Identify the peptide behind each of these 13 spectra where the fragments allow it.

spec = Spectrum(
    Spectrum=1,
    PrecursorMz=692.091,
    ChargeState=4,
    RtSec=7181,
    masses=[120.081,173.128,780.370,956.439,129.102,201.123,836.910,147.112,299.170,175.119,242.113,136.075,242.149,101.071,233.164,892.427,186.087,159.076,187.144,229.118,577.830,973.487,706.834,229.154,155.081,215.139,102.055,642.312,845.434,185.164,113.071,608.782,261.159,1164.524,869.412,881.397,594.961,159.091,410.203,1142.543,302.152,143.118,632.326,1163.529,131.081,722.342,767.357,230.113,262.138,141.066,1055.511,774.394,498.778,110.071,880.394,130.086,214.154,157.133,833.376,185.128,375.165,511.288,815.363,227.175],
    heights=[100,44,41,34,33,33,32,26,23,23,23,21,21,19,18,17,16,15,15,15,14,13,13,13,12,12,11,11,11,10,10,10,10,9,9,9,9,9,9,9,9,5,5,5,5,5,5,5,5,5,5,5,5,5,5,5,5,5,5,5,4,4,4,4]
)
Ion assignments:
147.11	y1 +K
262.14	y2 +D
632.33	y5 +EQL
498.78	y8^2 +HKV
642.31	y11^2 +GDD
706.83	y12^2 +E
780.37	y13^2 +F
836.91	y14^2 +L
159.08	b2 +GT
129.10	y1-H2O
130.09	y1-NH3
892.43	y15-NH3^2
141.07	b2-H2O
242.11	b3-H2O
833.38	b9-H2O
131.08	a2
101.07	immonium Q
102.06	immonium E
110.07	immonium H
120.08	immonium F
Call: GTTGTQASFLQLFEGDDHKVEQLDK via the M+1 peak 90%
Neutral mass: 2764.335 Da (M+1 peak)
Order taken from the database: G1-T2, T3-Q11, G15-D17, H18-V20, E21-L23

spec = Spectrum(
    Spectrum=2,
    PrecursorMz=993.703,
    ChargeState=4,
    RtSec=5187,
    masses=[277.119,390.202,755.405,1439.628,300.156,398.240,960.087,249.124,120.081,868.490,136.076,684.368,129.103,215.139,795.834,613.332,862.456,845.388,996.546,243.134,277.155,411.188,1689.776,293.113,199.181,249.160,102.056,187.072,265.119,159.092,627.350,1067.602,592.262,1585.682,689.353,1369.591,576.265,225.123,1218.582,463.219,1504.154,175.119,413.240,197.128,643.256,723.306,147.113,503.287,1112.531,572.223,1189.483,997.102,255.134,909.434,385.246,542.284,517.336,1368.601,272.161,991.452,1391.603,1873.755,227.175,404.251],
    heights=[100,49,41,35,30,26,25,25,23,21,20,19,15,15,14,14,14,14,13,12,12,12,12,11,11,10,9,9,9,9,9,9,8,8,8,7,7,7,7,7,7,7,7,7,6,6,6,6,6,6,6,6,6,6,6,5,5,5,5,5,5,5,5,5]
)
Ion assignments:
147.11	y1 +K
404.25	y3 +KE
517.34	y4 +L
862.46	y7 +SEE
1689.78	y14
845.39	y14^2
909.43	y15^2 +K
1439.63	y23^2
960.09	y23^3
1504.15	y24^2 +E
1585.68	y25^2 +Y
277.12	b2 +FE
390.20	b3 +I
503.29	b4 +I
689.35	b6 +N[Deamidated]A
129.10	y1-H2O
249.12	a2
187.07	int N[Deamidated]A
199.18	int II-CO
215.14	int EI-CO
225.12	int EI-H2O
227.18	int II
243.13	int EI
249.16	int IY-CO
265.12	int YE-CO
277.16	int IY
293.11	int YE
300.16	int IN[Deamidated]A
413.24	int IIN[Deamidated]A
463.22	int N[Deamidated]AIY
102.06	immonium E
120.08	immonium F
136.08	immonium Y
159.09	immonium W
Call: FEIIN[Deamidated]AIYEPTEEEC[Carbamidomethyl]EWKPDEEDEISEELKEK 85%
Neutral mass: 3970.783 Da
Order taken from the database: F1-E2, N5-A6, P10-W17, P19-I25, S26-E28, K30-E31

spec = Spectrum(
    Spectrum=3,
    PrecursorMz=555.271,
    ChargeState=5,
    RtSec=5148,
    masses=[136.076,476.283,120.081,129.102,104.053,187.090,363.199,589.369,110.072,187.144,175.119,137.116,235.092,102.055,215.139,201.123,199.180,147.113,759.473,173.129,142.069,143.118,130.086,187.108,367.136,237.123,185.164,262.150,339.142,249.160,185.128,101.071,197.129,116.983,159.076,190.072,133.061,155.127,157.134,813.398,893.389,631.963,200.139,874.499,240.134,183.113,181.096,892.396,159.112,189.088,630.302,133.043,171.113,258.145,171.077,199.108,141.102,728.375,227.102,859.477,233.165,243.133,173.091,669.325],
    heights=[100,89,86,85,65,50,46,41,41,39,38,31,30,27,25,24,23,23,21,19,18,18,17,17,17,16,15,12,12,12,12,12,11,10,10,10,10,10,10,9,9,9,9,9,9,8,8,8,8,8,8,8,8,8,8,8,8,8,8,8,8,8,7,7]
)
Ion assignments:
175.12	y1 +R
262.15	y2 +S
363.20	y3 +T
476.28	y4 +L
589.37	y5 +I
759.47	y7 +GL
874.50	y8 +D
235.09	a2
367.14	int N[Deamidated]GGH
102.06	immonium E
104.05	immonium M
110.07	immonium H
136.08	immonium Y
Call: MMN[Deamidated]GGHYTYSENRVEKDGLILTSR 70%; alternatively MMNGGHYTYSEN[Deamidated]RVEKDGLILTSR 15%
Neutral mass: 2771.319 Da

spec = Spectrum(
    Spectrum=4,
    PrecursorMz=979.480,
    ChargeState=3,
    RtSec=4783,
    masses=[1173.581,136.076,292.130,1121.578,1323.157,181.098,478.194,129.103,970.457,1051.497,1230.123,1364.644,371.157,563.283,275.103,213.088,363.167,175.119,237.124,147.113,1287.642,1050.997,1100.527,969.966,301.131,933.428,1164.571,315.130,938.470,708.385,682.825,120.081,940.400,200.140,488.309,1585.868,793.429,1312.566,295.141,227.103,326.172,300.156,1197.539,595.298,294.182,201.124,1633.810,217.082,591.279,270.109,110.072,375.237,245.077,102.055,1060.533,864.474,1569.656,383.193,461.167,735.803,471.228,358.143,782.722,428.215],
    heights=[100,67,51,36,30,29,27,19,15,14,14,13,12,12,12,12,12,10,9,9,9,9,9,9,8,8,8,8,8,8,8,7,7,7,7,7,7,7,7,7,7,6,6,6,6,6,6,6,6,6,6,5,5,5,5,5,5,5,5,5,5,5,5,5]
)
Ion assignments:
147.11	y1 +K
488.31	y4 +LEV
1633.81	y14
938.47	y16^2 +LE
1060.53	y18^2 +ML
1173.58	y20^2 +PE
1230.12	y21^2 +I
1287.64	y22^2 +D
1323.16	y23^2 +A
292.13	b2 +YQ
363.17	b3 +A
478.19	b4 +D
591.28	b5 +I
129.10	y1-H2O
1164.57	y20-H2O^2
275.10	b2-NH3
461.17	b4-NH3
563.28	a5
217.08	int ES
227.10	int PE
245.08	int DE
300.16	int ADI
315.13	int QAD
326.17	int DIP
358.14	int PEM
428.22	int QADI
471.23	int IPEM
102.06	immonium E
136.08	immonium Y
Call: YQADIPEMLLEGESDEREQSKLEVK 90%
Neutral mass: 2935.418 Da
Order taken from the database: Y1-Q2, P6-E7, M8-L9, L10-E11, G12-K21, L22-V24

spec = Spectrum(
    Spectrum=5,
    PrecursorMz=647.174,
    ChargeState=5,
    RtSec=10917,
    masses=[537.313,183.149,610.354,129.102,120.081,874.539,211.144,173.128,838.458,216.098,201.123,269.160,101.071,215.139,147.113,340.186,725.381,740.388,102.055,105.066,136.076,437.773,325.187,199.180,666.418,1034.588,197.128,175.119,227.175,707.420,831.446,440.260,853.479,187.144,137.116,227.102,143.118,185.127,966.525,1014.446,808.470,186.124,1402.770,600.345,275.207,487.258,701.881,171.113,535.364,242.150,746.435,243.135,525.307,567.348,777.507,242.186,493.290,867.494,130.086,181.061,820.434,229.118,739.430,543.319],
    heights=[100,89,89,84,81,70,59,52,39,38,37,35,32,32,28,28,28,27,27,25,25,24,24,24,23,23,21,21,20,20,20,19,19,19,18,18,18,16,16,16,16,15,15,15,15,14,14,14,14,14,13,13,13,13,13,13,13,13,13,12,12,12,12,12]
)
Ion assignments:
147.11	y1 +K
275.21	y2 +K
535.36	y4 +FL
874.54	y7 +PEL
437.77	y7^2
701.88	y12^2
1034.59	y18^2
216.10	b2 +SQ
740.39	b7
853.48	b8 +L
129.10	y1-H2O
130.09	y1-NH3
493.29	y8-NH3^2
340.19	int PIE
487.26	int PELF
567.35	int PLLKD
666.42	int PLLKDV
101.07	immonium Q
102.06	immonium E
120.08	immonium F
Call: SQGKPIELTPLPLLKDVPSSEQPELFLKK 90%
Neutral mass: 3230.834 Da
Order taken from the database: S1-Q2, G3-E7, T9-L11, P12-V17, P18-Q22, P23-L25, F26-L27

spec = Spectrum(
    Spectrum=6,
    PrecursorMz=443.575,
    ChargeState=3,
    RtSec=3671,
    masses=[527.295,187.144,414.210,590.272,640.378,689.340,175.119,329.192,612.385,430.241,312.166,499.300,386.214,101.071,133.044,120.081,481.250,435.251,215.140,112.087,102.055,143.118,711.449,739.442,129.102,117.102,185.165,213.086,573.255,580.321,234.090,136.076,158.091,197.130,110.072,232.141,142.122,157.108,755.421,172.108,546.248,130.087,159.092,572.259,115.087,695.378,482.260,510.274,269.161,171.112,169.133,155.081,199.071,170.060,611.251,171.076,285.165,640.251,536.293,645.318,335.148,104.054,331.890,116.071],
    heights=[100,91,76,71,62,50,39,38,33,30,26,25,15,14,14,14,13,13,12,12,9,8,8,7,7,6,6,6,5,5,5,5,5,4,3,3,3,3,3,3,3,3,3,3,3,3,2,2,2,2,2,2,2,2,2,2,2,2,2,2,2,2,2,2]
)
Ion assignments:
175.12	y1 +R
232.14	y2 +G
329.19	y3 +P
430.24	y4 +T
590.27	y5 +C[Carbamidomethyl]
689.34	y6 +V
285.17	b3 +RGA
414.21	b4 +E
527.30	b5 +I
640.38	b6 +I
739.44	b7 +V
157.11	y1-H2O
158.09	y1-NH3
312.17	y3-NH3
572.26	y5-H2O
386.21	a4
499.30	a5
612.39	a6
711.45	a7
155.08	int PG
102.06	immonium E
112.09	immonium R-NH3
133.04	immonium C(cam)
Call: RGAEIIVC[Carbamidomethyl]TPGR 99%
Neutral mass: 1327.703 Da
Order taken from the database: R1-A3

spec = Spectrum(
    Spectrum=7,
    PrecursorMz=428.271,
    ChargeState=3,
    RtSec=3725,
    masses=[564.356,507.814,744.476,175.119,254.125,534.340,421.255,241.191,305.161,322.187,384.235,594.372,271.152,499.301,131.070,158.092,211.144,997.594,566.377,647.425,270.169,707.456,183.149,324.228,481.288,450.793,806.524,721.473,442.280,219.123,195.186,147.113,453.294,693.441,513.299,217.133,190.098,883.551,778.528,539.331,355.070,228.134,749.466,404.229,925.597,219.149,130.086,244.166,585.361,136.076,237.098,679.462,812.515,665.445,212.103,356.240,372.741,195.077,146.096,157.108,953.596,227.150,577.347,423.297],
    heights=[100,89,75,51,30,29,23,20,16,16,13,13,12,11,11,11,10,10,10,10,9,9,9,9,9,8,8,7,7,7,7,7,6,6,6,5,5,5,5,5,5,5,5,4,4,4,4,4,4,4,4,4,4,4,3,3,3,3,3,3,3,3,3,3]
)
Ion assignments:
175.12	y1 +R
322.19	y2 +F
421.26	y3 +V
534.34	y4 +I
647.43	y5 +I
744.48	y6 +P
372.74	y6^2
450.79	y7^2 +R
507.81	y8^2 +N
564.36	y9^2 +I
539.33	b4
270.17	b4^2
749.47	b6 +PI
157.11	y1-H2O
158.09	y1-NH3
305.16	y2-NH3
404.23	y3-NH3
883.55	y7-NH3
442.28	y7-NH3^2
997.59	y8-NH3
499.30	y8-NH3^2
241.19	a2
721.47	a6
183.15	int PI-CO
211.14	int PI
228.13	int IN
271.15	int NR
324.23	int PII
384.24	int INR
423.30	int PIIV
481.29	int INRP
Call: [Acetyl]-LINRPIIVFR 99%
Neutral mass: 1281.791 Da
Order taken from the database: none

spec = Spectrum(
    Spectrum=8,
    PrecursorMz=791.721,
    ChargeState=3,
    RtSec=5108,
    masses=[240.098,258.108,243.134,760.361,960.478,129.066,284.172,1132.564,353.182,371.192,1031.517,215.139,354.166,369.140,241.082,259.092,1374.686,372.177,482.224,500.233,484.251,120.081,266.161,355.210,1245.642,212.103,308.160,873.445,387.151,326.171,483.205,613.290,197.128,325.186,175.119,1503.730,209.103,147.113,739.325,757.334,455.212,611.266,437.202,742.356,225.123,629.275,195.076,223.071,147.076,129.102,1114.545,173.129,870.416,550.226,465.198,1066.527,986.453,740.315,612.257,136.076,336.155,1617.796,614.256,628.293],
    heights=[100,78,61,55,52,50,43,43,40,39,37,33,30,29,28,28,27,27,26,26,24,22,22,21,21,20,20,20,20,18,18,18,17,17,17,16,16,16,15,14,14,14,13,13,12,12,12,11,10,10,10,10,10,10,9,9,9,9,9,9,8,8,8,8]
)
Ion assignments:
147.11	y1 +K
284.17	y2 +H
355.21	y3 +A
484.25	y4 +E
613.29	y5 +E
760.36	y6 +F
873.45	y7 +L
960.48	y8 +S
1031.52	y9 +A
1132.56	y10 +T
1245.64	y11 +L
1374.69	y12 +E
1503.73	y13 +E
258.11	b2 +EQ
371.19	b3 +L
500.23	b4 +E
628.29	b5 +Q
757.33	b6 +E
870.42	b7 +L
129.10	y1-H2O
266.16	y2-H2O
742.36	y6-H2O
1114.55	y10-H2O
240.10	b2-H2O
241.08	b2-NH3
353.18	b3-H2O
354.17	b3-NH3
482.22	b4-H2O
483.21	b4-NH3
611.27	b5-NH3
739.33	b6-H2O
740.32	b6-NH3
197.13	int LT-H2O
209.10	int AH
215.14	int LT
225.12	int LE-H2O
243.13	int LE
259.09	int EE
369.14	int EQE-H2O
372.18	int ELE
387.15	int EQE
120.08	immonium F
Call: EQLEQELEELTASLFEEAHK 98%
Neutral mass: 2372.141 Da
Order taken from the database: E1-Q2

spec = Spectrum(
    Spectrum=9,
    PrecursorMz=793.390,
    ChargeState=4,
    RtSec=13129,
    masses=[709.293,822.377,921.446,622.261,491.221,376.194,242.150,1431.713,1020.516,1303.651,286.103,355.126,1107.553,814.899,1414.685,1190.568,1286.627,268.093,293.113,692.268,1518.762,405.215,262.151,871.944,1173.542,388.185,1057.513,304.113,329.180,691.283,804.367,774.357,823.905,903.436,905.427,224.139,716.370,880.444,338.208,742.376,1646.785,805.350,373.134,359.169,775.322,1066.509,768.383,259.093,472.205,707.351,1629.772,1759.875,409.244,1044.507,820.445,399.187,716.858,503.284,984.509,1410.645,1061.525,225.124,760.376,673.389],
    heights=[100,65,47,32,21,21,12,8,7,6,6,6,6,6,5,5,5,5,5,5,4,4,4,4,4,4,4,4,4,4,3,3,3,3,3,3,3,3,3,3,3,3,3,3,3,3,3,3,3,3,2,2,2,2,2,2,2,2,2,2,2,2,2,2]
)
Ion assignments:
262.15	y2 +SR
376.19	y3 +N
491.22	y4 +D
622.26	y5 +M
709.29	y6 +S
822.38	y7 +L
921.45	y8 +V
1020.52	y9 +V
1107.55	y10 +S
1410.65	y13 +SDT
242.15	b2 +QL
405.22	b3 +Y
905.43	b7
1061.53	b8 +R
1190.57	b9 +E
1303.65	b10 +L
1431.71	b11 +Q
823.91	b13^2 +SQ
1759.88	b14 +I
880.44	b14^2
359.17	y3-NH3
691.28	y6-H2O
692.27	y6-NH3
804.37	y7-H2O
805.35	y7-NH3
903.44	y8-H2O
224.14	b2-H2O
225.12	b2-NH3
388.19	b3-NH3
775.32	b6-NH3
1044.51	b8-NH3
1173.54	b9-NH3
1286.63	b10-NH3
1414.69	b11-NH3
707.35	b11-H2O^2
1629.77	b13-NH3
814.90	b13-H2O^2
1066.51	b18-H2O^2
259.09	int EE
286.10	int SDT-H2O
293.11	int YE
304.11	int SDT
329.18	int LQS
Call: QLYEEEIRELQSQISDTSVVLSMDNSR via the M+1 peak 90%
Neutral mass: 3169.531 Da (M+1 peak)
Order taken from the database: Q1-L2, E4-I7, S12-Q13, S15-T17, S26-R27

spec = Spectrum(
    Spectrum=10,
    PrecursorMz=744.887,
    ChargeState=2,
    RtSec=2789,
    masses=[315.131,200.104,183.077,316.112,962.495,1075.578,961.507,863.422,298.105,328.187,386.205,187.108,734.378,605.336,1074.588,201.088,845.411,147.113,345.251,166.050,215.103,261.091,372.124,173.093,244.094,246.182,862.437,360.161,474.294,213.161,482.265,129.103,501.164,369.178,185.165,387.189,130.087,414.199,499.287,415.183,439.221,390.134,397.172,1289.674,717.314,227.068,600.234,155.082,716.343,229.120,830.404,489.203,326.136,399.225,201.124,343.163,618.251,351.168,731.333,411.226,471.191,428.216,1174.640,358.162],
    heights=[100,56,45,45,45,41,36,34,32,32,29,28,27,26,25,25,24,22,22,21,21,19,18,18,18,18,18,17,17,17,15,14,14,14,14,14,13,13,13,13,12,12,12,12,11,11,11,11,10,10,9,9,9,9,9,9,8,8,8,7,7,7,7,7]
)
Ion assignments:
147.11	y1 +K
246.18	y2 +V
345.25	y3 +V
474.29	y4 +E
605.34	y5 +M
734.38	y6 +E
863.42	y7 +Q[Deamidated]
962.50	y8 +V
1075.58	y9 +L
1174.64	y10 +V
1289.67	y11 +D
200.10	b2 +AQ
315.13	b3 +D
414.20	b4 +V
129.10	y1-H2O
130.09	y1-NH3
845.41	y7-H2O
183.08	b2-NH3
298.11	b3-NH3
397.17	b4-NH3
386.21	a4
185.17	int VL-CO
187.11	int DV-CO
201.12	int VQ[Deamidated]-CO
213.16	int VL
215.10	int DV
229.12	int VQ[Deamidated]
244.09	int QD
261.09	int EM
328.19	int DVL
343.16	int QDV
358.16	int VQ[Deamidated]E
360.16	int MEV
372.12	int Q[Deamidated]EM-H2O
390.13	int Q[Deamidated]EM
489.20	int VQ[Deamidated]EM
Call: AQDVLVQ[Deamidated]EMEVVK 99%
Neutral mass: 1487.759 Da
Order taken from the database: A1-Q2

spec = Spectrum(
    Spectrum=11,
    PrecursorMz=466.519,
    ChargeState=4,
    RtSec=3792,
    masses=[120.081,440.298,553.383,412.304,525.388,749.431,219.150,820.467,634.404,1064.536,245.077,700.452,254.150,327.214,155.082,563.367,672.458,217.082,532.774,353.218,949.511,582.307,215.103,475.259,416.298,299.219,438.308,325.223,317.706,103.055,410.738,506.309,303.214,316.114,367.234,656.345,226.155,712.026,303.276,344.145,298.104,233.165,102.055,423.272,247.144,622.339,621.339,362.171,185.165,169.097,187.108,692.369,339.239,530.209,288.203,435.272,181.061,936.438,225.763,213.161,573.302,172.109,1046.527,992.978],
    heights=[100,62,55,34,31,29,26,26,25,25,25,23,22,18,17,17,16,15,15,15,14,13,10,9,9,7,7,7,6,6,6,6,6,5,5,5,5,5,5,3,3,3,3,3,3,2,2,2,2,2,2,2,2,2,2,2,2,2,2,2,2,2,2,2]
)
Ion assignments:
303.21	y2 +RK
416.30	y3 +L
563.37	y4 +F
634.40	y5 +A
317.71	y5^2
749.43	y6 +D
820.47	y7 +A
410.74	y7^2
949.51	y8 +E
475.26	y8^2
1064.54	y9 +D
532.77	y9^2
582.31	y10^2 +V
327.21	b3 +RGL
440.30	b4 +L
553.38	b5 +L
700.45	b6 +F
1046.53	y9-H2O
573.30	y10-H2O^2
423.27	b4-NH3
299.22	a3
412.30	a4
525.39	a5
672.46	a6
187.11	int VD-CO
215.10	int VD
217.08	int DE-CO
219.15	int FV-CO
245.08	int DE
247.14	int FV
298.10	int DEA-H2O
316.11	int DEA
344.15	int VDE
362.17	int FVD
102.06	immonium E
120.08	immonium F
Call: RGLLLFVDEADAFLRK 99%
Neutral mass: 1862.047 Da
Order taken from the database: R1-L3, R15-K16

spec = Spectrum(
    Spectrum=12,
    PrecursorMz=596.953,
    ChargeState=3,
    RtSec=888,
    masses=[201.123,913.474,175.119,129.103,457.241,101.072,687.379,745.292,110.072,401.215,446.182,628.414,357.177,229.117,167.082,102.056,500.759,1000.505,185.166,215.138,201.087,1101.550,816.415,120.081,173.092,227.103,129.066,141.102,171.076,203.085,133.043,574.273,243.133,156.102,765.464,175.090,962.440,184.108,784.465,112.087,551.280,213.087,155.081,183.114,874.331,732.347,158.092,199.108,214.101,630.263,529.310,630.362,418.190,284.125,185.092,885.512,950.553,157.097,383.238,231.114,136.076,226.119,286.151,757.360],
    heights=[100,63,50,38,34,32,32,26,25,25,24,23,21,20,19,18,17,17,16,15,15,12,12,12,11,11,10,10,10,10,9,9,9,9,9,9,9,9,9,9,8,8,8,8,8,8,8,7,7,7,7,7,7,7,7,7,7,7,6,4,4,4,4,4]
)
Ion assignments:
175.12	y1 +R
401.22	y3 +PE
529.31	y4 +K
630.36	y5 +T
687.38	y6 +G
816.42	y7 +E
913.47	y8 +P
457.24	y8^2
1000.51	y9 +S
500.76	y9^2
1101.55	y10 +T
551.28	y10^2
229.12	b2 +DI
357.18	b3 +Q
158.09	y1-NH3
286.15	y2-H2O
201.12	a2
157.10	int SP-CO
167.08	int SP-H2O
173.09	int AE-CO
175.09	int MA-CO
185.09	int SP
199.11	int PE-CO
201.09	int AE
203.09	int MA
227.10	int PE
284.13	int PEG
101.07	immonium Q
102.06	immonium E
112.09	immonium R-NH3
Call: DIQMAETSPEGTKPER 99%
Neutral mass: 1787.837 Da
Order taken from the database: D1-I2, M4-E6, P14-E15

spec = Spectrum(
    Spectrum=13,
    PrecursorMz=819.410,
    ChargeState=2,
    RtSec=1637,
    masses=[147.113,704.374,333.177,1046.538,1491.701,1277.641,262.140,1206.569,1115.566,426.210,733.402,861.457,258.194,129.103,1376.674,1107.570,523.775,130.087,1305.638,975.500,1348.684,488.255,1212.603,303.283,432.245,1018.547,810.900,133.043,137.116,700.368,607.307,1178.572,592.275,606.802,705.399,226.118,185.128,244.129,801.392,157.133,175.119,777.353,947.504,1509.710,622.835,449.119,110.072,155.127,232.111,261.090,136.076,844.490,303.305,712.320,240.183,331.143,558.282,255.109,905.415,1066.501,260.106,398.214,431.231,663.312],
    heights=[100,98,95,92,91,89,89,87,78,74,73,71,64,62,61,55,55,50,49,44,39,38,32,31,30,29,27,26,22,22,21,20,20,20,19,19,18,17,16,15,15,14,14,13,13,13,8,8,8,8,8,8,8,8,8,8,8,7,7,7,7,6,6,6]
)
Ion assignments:
147.11	y1 +K
262.14	y2 +D
333.18	y3 +A
432.25	y4 +V
592.28	y5 +C[Carbamidomethyl]
663.31	y6 +A
777.35	y7 +N
905.42	y8 +Q
558.28	y10^2 +PI
1212.60	y11 +P
606.80	y11^2
426.21	b4
733.40	b7 +PPI
861.46	b8 +Q
431.23	b8^2
975.50	b9 +N
488.26	b9^2
1046.54	b10 +A
523.78	b10^2
1206.57	b11 +C[Carbamidomethyl]
1305.64	b12 +V
1376.67	b13 +A
1491.70	b14 +D
129.10	y1-H2O
130.09	y1-NH3
244.13	y2-H2O
398.21	a4
705.40	a7
947.50	a9
1018.55	a10
1178.57	a11
1277.64	a12
1348.68	a13
810.90	precursor-NH3^2
232.11	int C[Carbamidomethyl]V-CO
260.11	int C[Carbamidomethyl]V
331.14	int AC[Carbamidomethyl]V
133.04	immonium C(cam)
607.31	y11^2+i
Call: [Gln->pyro-Glu]-QASRPPIQNAC[Carbamidomethyl]VADK 99%
Neutral mass: 1636.805 Da
Order taken from the database: Q1-R4, P6-I7

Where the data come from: This one is from Homo sapiens. The protease used was trypsin. For these spectra the fragmentation method was HCD.